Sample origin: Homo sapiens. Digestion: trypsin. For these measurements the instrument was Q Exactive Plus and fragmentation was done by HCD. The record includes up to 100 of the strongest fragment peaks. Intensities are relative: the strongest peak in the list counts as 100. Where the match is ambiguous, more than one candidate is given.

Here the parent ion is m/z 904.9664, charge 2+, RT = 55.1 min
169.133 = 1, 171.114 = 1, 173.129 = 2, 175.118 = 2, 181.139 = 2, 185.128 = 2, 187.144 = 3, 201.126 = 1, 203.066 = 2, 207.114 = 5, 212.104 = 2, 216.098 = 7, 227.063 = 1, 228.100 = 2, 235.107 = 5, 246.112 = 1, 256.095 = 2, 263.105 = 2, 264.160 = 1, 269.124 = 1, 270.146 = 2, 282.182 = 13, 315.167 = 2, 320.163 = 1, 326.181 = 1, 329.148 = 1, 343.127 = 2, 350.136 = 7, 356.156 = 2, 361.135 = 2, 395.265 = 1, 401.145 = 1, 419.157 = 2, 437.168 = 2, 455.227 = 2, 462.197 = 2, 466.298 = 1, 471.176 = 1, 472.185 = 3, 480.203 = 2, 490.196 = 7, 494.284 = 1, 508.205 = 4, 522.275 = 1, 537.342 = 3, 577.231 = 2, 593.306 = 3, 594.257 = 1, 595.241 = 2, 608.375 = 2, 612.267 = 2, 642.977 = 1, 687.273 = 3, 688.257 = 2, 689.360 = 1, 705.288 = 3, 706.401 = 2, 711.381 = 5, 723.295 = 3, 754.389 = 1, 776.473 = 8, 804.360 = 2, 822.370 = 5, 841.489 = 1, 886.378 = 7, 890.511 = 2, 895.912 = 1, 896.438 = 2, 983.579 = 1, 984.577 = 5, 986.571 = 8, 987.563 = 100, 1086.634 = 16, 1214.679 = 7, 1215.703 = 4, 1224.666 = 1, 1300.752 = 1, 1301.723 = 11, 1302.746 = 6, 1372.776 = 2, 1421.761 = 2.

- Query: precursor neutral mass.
  The value is 1807.918 Da, the product of (m/z − 1.00728) and 2.

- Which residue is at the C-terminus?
  R, that is, arginine.

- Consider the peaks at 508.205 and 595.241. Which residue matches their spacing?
  That is a gap of 87.036, so it matches serine (S) (residue mass 87.032).

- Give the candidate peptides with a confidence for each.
  * SFDSASQVPNPAAAAIPR[+10.0083] [0.99]

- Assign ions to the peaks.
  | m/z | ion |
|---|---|
| 185.128 | y1 |
| 282.182 | y2 |
| 395.265 | y3 |
| 466.298 | y4 |
| 537.342 | y5 |
| 608.375 | y6 |
| 776.473 | y8 |
| 890.511 | y9 |
| 987.563 | y10 |
| 494.284 | y10++ |
| 1086.634 | y11 |
| 1214.679 | y12 |
| 1301.723 | y13 |
| 1372.776 | y14 |
| 235.107 | b2 |
| 350.136 | b3 |
| 437.168 | b4 |
| 508.205 | b5 |
| 595.241 | b6 |
| 723.295 | b7 |
| 822.370 | b8 |
| 419.157 | b4-H2O |
| 490.196 | b5-H2O |
| 577.231 | b6-H2O |
| 705.288 | b7-H2O |
| 804.360 | b8-H2O |
| 207.114 | a2 |
| 896.438 | prec-NH3++ |
| 203.066 | int DS |
| 212.104 | int PN |
| 216.098 | int SQ |
| 228.100 | int SAS-H2O |
| 246.112 | int SAS |
| 263.105 | int FD |
| 315.167 | int SQV |
| 361.135 | int DSAS |

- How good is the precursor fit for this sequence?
  m/z (calc) = 904.9619; error = +5.0 ppm.